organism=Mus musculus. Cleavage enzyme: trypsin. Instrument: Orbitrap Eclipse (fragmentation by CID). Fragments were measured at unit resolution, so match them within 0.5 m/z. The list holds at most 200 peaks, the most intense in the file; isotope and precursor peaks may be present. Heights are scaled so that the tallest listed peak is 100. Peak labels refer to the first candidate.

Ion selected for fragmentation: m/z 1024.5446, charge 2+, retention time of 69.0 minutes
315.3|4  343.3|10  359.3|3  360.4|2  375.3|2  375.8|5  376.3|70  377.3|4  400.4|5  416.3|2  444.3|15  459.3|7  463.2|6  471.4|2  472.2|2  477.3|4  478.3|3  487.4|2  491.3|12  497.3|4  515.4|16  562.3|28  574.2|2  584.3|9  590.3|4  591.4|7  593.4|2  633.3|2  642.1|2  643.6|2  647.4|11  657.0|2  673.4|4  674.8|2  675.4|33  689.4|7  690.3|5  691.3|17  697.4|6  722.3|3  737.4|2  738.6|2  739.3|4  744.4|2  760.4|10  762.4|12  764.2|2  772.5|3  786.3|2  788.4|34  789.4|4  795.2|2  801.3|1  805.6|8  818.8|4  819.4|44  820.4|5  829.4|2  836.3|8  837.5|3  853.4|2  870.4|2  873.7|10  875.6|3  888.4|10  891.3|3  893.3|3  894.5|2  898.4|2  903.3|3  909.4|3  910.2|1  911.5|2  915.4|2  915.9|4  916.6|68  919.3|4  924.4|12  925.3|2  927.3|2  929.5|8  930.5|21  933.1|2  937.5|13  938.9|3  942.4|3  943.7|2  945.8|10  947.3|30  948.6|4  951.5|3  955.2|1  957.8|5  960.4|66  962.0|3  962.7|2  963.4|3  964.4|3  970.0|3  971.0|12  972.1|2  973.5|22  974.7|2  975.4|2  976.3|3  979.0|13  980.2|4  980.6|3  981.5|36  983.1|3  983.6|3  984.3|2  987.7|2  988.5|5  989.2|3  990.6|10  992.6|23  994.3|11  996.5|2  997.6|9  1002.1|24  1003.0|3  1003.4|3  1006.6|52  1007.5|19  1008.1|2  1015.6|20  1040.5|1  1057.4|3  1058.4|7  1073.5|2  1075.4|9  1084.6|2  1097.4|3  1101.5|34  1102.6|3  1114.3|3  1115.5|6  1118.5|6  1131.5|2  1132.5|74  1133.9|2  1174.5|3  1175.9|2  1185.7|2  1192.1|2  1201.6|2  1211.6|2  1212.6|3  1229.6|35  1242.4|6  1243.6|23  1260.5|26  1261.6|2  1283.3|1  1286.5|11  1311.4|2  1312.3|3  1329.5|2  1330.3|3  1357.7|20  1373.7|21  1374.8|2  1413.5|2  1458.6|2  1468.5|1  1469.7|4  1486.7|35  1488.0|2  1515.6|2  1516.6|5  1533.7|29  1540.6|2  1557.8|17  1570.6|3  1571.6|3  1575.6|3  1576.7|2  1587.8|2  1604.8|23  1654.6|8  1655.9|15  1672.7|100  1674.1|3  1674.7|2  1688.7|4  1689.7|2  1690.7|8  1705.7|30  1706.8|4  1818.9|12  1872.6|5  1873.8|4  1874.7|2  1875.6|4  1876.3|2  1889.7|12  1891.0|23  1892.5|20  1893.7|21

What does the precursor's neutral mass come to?
By the relation M = (m/z − 1.00728) × 2, M is 2047.075 Da.

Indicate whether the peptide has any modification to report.
The answer is yes: a TMT 6/10/11-plex tag on the N-terminus, carbamidomethylation on C4 and a TMT 6/10/11-plex tag on K15.

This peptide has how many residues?
It contains 15 residues.

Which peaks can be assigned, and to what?
b14 (1672.7), y9 (1132.5), y1 (376.3), b6 (916.6), y6 (819.4), b9 (1229.6), b12 (1486.7), b8 (1101.5), b5 (788.4), b4 (675.4), y7 (947.3), y14 (1705.7), y12 (1533.7), y3 (562.3), y10 (1260.5), y10-NH3 (1243.6), y13 (1604.8), b7 (973.5), y11 (1373.7), b11 (1357.7), precursor-H2O²⁺ (1015.6), y4 (691.3), b13 (1557.8), b3 (515.4), b2 (444.3), y2 (491.3), y5 (762.4), a4 (647.4), b10 (1286.5), a5 (760.4), b1 (343.3), a6 (888.4), y8 (1075.4), y7-H2O (929.5), y9-NH3 (1115.5), y6 isotope (820.4), y14-NH3 (1688.7), b12-NH3 (1469.7), b3-H2O (497.3), a1 (315.3), y1 isotope (377.3), y14 isotope (1706.8), b5 isotope (789.4), b8 isotope (1102.6), b9-NH3 (1212.6), a8 (1073.5), y10 isotope (1261.6), y14²⁺ (853.4), y14-NH3 isotope (1689.7), y11 isotope (1374.8), b7 isotope (974.7)

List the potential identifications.
[+229.1629]-LTAC[+57.0215]LQGQQGAEADK[+229.1629]
Confidence: very high
Lower-ranked matches: nothing close